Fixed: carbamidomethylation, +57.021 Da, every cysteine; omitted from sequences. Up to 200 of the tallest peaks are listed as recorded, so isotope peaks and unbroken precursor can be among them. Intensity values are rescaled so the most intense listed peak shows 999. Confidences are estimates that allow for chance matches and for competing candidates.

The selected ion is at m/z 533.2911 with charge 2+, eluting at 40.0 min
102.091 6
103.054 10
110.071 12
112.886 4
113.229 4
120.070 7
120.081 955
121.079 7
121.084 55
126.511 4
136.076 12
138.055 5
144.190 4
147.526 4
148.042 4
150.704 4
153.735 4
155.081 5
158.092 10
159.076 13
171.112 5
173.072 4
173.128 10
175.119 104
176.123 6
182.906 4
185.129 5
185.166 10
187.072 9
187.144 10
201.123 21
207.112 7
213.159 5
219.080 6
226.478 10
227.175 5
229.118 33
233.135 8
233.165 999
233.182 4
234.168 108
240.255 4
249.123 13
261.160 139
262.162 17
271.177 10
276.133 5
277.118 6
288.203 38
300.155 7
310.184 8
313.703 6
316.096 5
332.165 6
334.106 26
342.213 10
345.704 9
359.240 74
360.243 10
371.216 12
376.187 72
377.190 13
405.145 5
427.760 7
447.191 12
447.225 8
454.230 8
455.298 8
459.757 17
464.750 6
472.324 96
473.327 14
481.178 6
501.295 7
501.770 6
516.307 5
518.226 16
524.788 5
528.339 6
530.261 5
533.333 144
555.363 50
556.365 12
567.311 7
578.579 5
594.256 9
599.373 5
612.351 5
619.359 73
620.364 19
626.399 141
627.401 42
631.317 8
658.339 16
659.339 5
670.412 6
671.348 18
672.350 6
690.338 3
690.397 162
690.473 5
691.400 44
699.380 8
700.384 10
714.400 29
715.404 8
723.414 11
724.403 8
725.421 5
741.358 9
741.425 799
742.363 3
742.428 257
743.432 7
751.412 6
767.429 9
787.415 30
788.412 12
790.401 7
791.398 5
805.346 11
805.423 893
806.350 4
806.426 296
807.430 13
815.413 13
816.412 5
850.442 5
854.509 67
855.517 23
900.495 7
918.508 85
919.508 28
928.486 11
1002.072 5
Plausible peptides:
* FIDAM(+15.99)LAIR (0.99)
PTMs: oxidation on M5 | Theoretical neutral mass: 1064.5689 Da | Precursor error: -1.1 ppm | Matched intensity: 90% | Bonds covered: 8 of 8 | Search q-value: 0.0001 | Measured neutral mass: 1064.568 Da
Peaks accounted for: imm. F at 120.081, imm. F iso1 at 121.084, y1-17 at 158.092, internal DA-28 at 159.076, y1 at 175.119, y1 iso1 at 176.123, internal LA at 185.129, internal DA at 187.072, internal ID-28 at 201.123, internal AM(+15.99) at 219.080, internal ID at 229.118, a2 at 233.165, a2 iso1 at 234.168, b2 at 261.160, b2 iso1 at 262.162, y2-17 at 271.177, y2 at 288.203, internal IDA at 300.155, y5^2+ at 310.184, y6-64^2+ at 313.703, internal AM(+15.99)L at 332.165, internal DAM(+15.99) at 334.106, y3-17 at 342.213, y6^2+ at 345.704, y3 at 359.240, y3 iso1 at 360.243, b3 at 376.187, b3 iso1 at 377.190, y8-64^2+ at 427.760, internal IDAM(+15.99) at 447.191, b4 at 447.225, y4-17 at 455.298, y8^2+ at 459.757, y4 at 472.324, y4 iso1 at 473.327, parent-64^2+ at 501.295, b5-64 at 530.261, y5-64 at 555.363, y5-64 iso1 at 556.365, b5 at 594.256, y5 at 619.359, y5 iso1 at 620.364, y6-64 at 626.399, y6-64 iso1 at 627.401, y6 at 690.397, y6 iso1 at 691.400, y7-64 at 741.425, y7-64 iso1 at 742.428, y7-64 iso2 at 743.432, y7-18 at 787.415, y7-18 iso1 at 788.412, y7 at 805.423, y7 iso1 at 806.426, y7 iso2 at 807.430, y8-64 at 854.509, y8-64 iso1 at 855.517, y8-18 at 900.495, y8 at 918.508, y8 iso1 at 919.508

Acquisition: Digested with trypsin. Which instrument and fragmentation? Orbitrap Exploris 480 and HCD.